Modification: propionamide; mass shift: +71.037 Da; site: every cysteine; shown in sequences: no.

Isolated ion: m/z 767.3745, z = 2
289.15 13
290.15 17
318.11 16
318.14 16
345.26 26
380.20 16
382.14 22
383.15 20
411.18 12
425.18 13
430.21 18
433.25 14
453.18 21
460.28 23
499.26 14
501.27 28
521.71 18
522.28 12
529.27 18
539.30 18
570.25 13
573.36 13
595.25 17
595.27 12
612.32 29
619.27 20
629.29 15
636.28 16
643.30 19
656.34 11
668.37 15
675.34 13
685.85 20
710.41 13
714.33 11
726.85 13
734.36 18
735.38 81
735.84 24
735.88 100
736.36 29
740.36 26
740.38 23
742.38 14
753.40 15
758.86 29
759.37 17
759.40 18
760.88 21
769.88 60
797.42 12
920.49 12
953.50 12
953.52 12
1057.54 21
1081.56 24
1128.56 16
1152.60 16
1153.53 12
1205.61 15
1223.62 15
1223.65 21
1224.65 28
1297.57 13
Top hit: YM(ox)AAQENHIDVVK
Probability: 99%
Mods: oxidation on M2
Elemental formula: C66H104N18O22S
Error: +3.3 ppm
Share of listed intensity explained: 26%
Bond coverage: 9 of 12
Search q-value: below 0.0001
From protein: Ankyrin-2 (ANK2, Q01484)
Residues: 135-147
Taxon: Homo sapiens
Observed mass: 1532.734 Da
Specificity: one end was not made by the enzyme
Ion assignments: 345.26 y3, 460.28 y4, 573.36 y5, 710.41 y6, 953.50 y8, 1081.56 y9, 1152.60 y10, 1223.62 y11, 612.32 y11 2+, 685.85 y12 2+, 382.14 b3, 453.18 b4, 595.25 b10 2+, 1205.61 y11-H2O, 318.14 b3-CH4SO, 636.28 b11-NH3 2+, 425.18 a4, 758.86 p-NH3 2+

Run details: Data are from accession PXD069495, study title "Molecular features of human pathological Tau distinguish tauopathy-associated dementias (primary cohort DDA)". Biological source: Homo sapiens. Sample conditions: material: cerebral cortex; clinical group: chronic traumatic encephalopathy; extract: sarkosyl-insoluble fraction. Digested with trypsin. The mass spectrometer was timsTOF Pro.